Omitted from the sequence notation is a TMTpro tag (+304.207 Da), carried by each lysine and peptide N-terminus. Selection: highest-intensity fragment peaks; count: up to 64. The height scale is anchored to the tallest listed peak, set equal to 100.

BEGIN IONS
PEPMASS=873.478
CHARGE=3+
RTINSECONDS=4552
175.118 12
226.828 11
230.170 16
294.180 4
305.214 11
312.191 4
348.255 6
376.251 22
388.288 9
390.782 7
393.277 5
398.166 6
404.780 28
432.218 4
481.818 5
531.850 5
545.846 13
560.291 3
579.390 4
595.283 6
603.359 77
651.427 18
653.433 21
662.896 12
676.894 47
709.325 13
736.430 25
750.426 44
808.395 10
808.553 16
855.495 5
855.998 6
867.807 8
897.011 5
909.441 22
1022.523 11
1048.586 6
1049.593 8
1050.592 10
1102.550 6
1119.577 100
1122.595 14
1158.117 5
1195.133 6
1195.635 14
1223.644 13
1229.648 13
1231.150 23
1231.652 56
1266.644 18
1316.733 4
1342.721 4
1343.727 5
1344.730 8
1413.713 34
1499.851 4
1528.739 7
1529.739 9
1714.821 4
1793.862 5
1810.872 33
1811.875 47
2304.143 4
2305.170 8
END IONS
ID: AKPGQDFFPLTVNYQER
Estimated confidence: very strong
Molecular formula: C108[13C]14H186N26[15N]4O33 | Explained intensity: 65% | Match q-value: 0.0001 | Neutral mass: 2617.412 Da
Peak annotations:
- 175.118: y1
- 294.180: internal PLT-H2O
- 305.214: tag ion
- 312.191: internal PLT
- 348.255: a1
- 376.251: b1
- 398.166: internal PGQD
- 404.780: b2^2
- 432.218: y3
- 481.818: b4^2
- 545.846: b5^2
- 560.291: y9^2
- 595.283: y4
- 603.359: b6^2
- 676.894: b7^2
- 709.325: y5
- 750.426: b8^2
- 808.395: y6
- 808.553: b2
- 855.495: b10^2
- 855.998: b10^2 M+1
- 867.807: precursor-NH3^3
- 897.011: b11-H2O^2
- 909.441: y7
- 1022.523: y8
- 1102.550: y9-NH3
- 1119.577: y9
- 1266.644: y10
- 1413.713: y11
- 1499.851: b8
- 1528.739: y12
- 1529.739: y12 M+1
- 1810.872: y15
- 1811.875: y15 M+1

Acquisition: Enzyme: trypsin. Spectra from Orbitrap Fusion Lumos.